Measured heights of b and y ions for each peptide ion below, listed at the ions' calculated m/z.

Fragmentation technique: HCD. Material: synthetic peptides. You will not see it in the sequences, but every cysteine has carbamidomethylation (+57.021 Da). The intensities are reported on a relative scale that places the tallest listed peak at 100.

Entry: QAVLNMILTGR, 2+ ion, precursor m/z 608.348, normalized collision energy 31
175.119 → 6 y1,
200.103 → 35 b2,
232.140 → 11 y2,
299.171 → 39 b3,
333.188 → 22 y3,
446.272 → 54 y4,
526.298 → 2 b5,
559.356 → 48 y5,
690.397 → 52 y6,
804.440 → 100 y7,
917.524 → 94 y8,
1016.592 → 61 y9,
1087.629 → 13 y10

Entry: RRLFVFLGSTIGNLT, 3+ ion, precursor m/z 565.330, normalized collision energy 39
120.066 → 47 y1,
233.150 → 10 y2,
410.253 → 18 b6^2,
466.795 → 20 b7^2,
495.306 → 22 b8^2,
538.822 → 36 b9^2,
589.346 → 84 b10^2,
645.888 → 28 b11^2,
674.398 → 62 b12^2,
731.420 → 100 b13^2

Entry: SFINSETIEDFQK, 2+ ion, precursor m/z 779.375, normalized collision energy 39
147.113 → 21 y1,
235.108 → 100 b2,
275.171 → 18 y2,
348.192 → 6 b3,
422.240 → 37 y3,
537.267 → 31 y4,
666.309 → 35 y5,
779.393 → 18 y6,
880.441 → 19 y7,
1009.484 → 2 y8,
1096.516 → 7 y9,
1210.559 → 8 y10

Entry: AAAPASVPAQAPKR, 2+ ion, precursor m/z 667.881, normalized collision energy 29
143.081 → 8 b2,
175.119 → 2 y1,
214.119 → 6 b3,
311.171 → 6 b4,
382.208 → 10 b5,
384.230 → 4 y7^2,
400.267 → 4 y3,
433.764 → 1 y8^2,
469.241 → 4 b6,
471.304 → 3 y4,
477.280 → 3 y9^2,
512.799 → 1 y10^2,
561.325 → 79 y11^2,
568.309 → 6 b7,
596.844 → 17 y12^2,
599.362 → 1 y5,
632.362 → 1 y13^2,
670.399 → 3 y6,
767.452 → 100 y7,
866.521 → 8 y8,
953.553 → 14 y9,
1024.590 → 7 y10,
1121.643 → 13 y11

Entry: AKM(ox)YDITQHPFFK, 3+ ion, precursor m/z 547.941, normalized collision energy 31
147.113 → 32 y1,
200.139 → 43 b2,
269.655 → 4 y4^2,
294.181 → 32 y2,
313.136 → 3 b5^2,
338.184 → 13 y5^2,
347.175 → 9 b3,
369.678 → 1 b6^2,
402.214 → 2 y6^2,
420.202 → 4 b7^2,
441.250 → 13 y3,
452.737 → 11 y7^2,
509.279 → 16 y8^2,
510.238 → 3 b4,
538.302 → 100 y4,
552.761 → 11 b9^2,
566.793 → 12 y9^2,
601.287 → 2 b10^2,
625.265 → 21 b5,
648.325 → 20 y10^2,
674.821 → 10 b11^2,
675.361 → 28 y5,
721.842 → 32 y11^2,
738.349 → 9 b6,
748.356 → 5 b12^2,
785.890 → 1 y12^2,
803.420 → 12 y6,
839.397 → 4 b7,
904.468 → 26 y7,
967.455 → 8 b8,
1017.552 → 7 y8,
1104.514 → 3 b9,
1132.579 → 10 y9,
1295.642 → 1 y10

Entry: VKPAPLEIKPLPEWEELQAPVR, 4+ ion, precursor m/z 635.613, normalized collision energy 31
175.119 → 12 y1,
186.124 → 9 y3^2,
221.642 → 2 y4^2,
228.171 → 28 b2,
274.187 → 4 y2,
285.672 → 3 y5^2,
325.223 → 1 b3,
342.214 → 4 y6^2,
371.240 → 49 y3,
396.261 → 4 b4,
442.277 → 76 y4,
533.648 → 1 b14^3,
570.336 → 100 y5,
593.882 → 10 b11^2,
606.397 → 1 b6,
642.408 → 1 b12^2,
677.344 → 1 y11^2,
683.420 → 40 y6,
706.929 → 41 b13^2,
715.397 → 2 y18^3,
735.440 → 4 b7,
771.426 → 1 y20^3,
799.969 → 19 b14^2,
812.462 → 43 y7,
846.459 → 2 y14^2,
848.524 → 6 b8,
864.490 → 15 b15^2,
929.011 → 29 b16^2,
941.505 → 17 y8,
967.523 → 3 y16^2,
985.554 → 3 b17^2,
1072.591 → 4 y18^2,
1127.584 → 4 y9,
1353.680 → 2 y11,
1563.817 → 2 y13

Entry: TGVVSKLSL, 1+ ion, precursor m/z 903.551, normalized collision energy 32
159.076 → 7 b2,
219.134 → 2 y2,
258.145 → 90 b3,
332.218 → 3 y3,
357.213 → 38 b4,
444.245 → 29 b5,
460.313 → 26 y4,
547.345 → 33 y5,
572.340 → 30 b6,
646.413 → 10 y6,
685.424 → 100 b7,
772.456 → 28 b8

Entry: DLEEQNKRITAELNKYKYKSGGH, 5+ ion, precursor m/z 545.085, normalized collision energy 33
156.077 → 100 y1,
229.118 → 89 b2,
270.120 → 19 y3,
324.659 → 11 y6^2,
356.526 → 6 y9^3,
357.152 → 75 y4,
358.161 → 25 b3,
388.706 → 19 y7^2,
394.540 → 8 y10^3,
432.235 → 14 y11^3,
470.238 → 47 y8^2,
485.247 → 36 y5,
534.285 → 25 y9^2,
570.305 → 3 y15^3,
591.307 → 33 y10^2,
614.320 → 6 b10^2,
622.339 → 14 y16^3,
647.849 → 19 y11^2,
648.310 → 61 y6,
649.839 → 6 b11^2,
665.037 → 11 y17^3,
703.052 → 17 y18^3,
712.370 → 6 y12^2,
714.360 → 19 b12^2,
745.738 → 19 y19^3,
747.889 → 11 y13^2,
776.405 → 25 y7,
788.752 → 6 y20^3,
789.089 → 6 b19^3,
798.412 → 6 y14^2,
939.468 → 11 y8

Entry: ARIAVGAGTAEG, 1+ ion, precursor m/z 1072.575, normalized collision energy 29
228.146 → 16 b2,
412.267 → 16 b4,
511.335 → 23 b5,
562.247 → 28 y7,
568.357 → 14 b6,
661.315 → 11 y8,
797.463 → 9 b9,
868.500 → 12 b10,
997.543 → 100 b11

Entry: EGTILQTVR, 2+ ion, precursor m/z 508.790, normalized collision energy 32
175.119 → 9 y1,
187.071 → 4 b2,
274.187 → 5 y2,
288.119 → 9 b3,
308.692 → 3 y5^2,
375.235 → 23 y3,
401.203 → 1 b4,
503.294 → 62 y4,
616.378 → 100 y5,
729.462 → 23 y6,
830.509 → 7 y7,
887.531 → 5 y8

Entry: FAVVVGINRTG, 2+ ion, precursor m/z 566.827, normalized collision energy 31
219.113 → 66 b2,
318.181 → 60 b3,
333.188 → 2 y3,
358.706 → 5 y7^2,
408.240 → 2 y8^2,
417.250 → 36 b4,
447.231 → 12 y4,
516.318 → 3 b5,
560.315 → 11 y5,
573.340 → 2 b6,
617.337 → 100 y6,
716.405 → 95 y7,
815.473 → 61 y8,
914.542 → 24 y9,
985.579 → 5 y10

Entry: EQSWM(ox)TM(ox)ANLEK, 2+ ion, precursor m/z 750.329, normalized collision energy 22
147.113 → 40 y1,
258.108 → 68 b2,
276.155 → 56 y2,
345.140 → 20 b3,
389.239 → 36 y3,
485.223 → 38 y8^2,
503.282 → 39 y4,
531.220 → 6 b4,
574.320 → 53 y5,
578.262 → 54 y9^2,
621.778 → 87 y10^2,
678.255 → 8 b5,
685.808 → 9 y11^2,
721.355 → 37 y6,
779.303 → 3 b6,
822.403 → 100 y7,
926.338 → 4 b7,
969.438 → 88 y8,
997.375 → 3 b8,
1111.418 → 3 b9,
1155.517 → 28 y9,
1224.502 → 7 b10,
1242.549 → 73 y10,
1353.545 → 5 b11

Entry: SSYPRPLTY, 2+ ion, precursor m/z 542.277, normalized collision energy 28
175.071 → 8 b2,
182.081 → 18 y1,
283.129 → 10 y2,
338.135 → 2 b3,
373.713 → 7 y6^2,
451.740 → 1 b8^2,
455.245 → 12 y7^2,
493.266 → 3 y4,
591.289 → 4 b5,
649.367 → 4 y5,
746.420 → 100 y6,
801.425 → 12 b7,
902.473 → 16 b8,
909.483 → 18 y7,
996.515 → 2 y8